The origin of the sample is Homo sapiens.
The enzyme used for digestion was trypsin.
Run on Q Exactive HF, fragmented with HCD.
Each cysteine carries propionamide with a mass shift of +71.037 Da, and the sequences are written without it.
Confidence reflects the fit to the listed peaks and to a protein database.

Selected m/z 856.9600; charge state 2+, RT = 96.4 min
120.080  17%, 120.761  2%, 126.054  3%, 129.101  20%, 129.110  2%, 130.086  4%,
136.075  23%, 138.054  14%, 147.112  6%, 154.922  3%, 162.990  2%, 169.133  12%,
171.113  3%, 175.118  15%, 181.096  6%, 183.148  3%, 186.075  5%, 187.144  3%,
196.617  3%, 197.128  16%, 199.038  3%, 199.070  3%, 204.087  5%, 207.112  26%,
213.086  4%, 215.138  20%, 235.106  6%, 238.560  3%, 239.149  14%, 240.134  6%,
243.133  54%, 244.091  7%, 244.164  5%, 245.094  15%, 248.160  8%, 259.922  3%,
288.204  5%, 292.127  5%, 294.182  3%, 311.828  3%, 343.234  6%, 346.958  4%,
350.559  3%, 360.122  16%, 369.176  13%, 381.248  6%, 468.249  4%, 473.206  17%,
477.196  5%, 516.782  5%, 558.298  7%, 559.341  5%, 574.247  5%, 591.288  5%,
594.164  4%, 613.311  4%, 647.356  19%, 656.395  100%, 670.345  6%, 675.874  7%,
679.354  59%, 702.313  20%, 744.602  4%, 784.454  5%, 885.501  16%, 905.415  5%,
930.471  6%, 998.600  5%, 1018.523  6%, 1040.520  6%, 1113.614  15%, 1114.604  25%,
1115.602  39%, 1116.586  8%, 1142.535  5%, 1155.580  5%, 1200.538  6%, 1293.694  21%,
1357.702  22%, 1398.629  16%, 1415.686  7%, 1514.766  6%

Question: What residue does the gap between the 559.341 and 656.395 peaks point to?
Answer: For a gap of 97.054, the match is proline (P), with residue mass 97.053.

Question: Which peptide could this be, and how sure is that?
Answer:
* IEIPM[+15.9949]DLTQPPTITK (high, 95%)
* IEIP[+15.9949]MDLTQPPTITK (very low, 5%)
These differ only in where the modification sits.

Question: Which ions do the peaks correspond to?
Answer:
147.112: y1
248.160: y2
559.341: y5
656.395: y6
784.454: y7
885.501: y8
1113.614: y10
1357.702: y12
679.354: y12²⁺
243.133: b2
129.101: y1-H2O
130.086: y1-NH3
343.234: y3-H2O
1293.694: y12-CH4SO
647.356: y12-CH4SO²⁺
670.345: y12-H2O²⁺
215.138: a2
360.122: internal PM[+15.9949]D
473.206: internal IPM[+15.9949]D
702.313: internal PM[+15.9949]DLTQ

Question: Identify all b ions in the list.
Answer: b2.